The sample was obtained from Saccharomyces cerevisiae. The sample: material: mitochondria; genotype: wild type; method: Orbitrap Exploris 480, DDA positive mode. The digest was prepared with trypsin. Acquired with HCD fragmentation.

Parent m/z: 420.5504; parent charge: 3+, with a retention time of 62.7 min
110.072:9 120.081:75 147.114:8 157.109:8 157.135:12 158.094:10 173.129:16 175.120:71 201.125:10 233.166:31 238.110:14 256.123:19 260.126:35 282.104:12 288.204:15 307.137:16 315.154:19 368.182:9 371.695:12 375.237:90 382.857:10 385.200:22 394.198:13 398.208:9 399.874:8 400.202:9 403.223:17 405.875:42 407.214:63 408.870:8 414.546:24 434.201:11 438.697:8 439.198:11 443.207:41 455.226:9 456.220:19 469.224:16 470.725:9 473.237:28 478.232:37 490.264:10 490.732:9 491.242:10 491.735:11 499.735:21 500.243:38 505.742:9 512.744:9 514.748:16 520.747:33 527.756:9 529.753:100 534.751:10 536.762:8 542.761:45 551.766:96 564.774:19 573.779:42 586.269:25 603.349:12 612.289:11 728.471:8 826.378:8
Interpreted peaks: nothing assigned
ID: no reliable match